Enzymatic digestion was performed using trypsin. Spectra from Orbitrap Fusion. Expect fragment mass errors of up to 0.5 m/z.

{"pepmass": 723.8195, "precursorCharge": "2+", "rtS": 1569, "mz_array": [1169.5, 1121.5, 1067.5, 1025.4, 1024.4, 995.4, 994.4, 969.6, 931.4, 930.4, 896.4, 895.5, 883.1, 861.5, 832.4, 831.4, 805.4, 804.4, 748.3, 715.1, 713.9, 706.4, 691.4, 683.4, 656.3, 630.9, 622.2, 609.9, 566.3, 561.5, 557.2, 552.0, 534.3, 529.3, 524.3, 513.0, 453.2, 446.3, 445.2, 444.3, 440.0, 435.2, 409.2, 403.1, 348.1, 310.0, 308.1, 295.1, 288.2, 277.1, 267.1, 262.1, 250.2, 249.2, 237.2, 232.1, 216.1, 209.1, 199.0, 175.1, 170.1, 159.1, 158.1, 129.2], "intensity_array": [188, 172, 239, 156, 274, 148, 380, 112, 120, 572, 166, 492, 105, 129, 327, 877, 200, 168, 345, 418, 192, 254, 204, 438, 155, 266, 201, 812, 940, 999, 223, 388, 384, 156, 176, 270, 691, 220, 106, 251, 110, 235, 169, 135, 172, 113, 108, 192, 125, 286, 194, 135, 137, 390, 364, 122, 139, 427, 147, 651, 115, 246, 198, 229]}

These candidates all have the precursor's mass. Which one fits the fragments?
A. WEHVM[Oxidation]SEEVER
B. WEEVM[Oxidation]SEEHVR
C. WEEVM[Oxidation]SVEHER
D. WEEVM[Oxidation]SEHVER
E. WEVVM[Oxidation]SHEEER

The answer is WEHVM[Oxidation]SEEVER, option A. Matched b and y ions per candidate: 9 for A, 5 for B, 5 for C, 6 for D and 4 for E.

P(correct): 0.99
Peak annotations: y1-NH3+ 158.1; y1+ 175.1; a2+ 288.2; y3+ 403.1; b3-H2O+ 435.2; b3+ 453.2; a4+ 524.3; b4-H2O+ 534.3; y9++ 566.3; y10++ 630.9; p-H2O++ 715.1; y6+ 748.3; y7+ 895.5; y7+ isotope 896.4; y8+ 994.4; y8+ isotope 995.4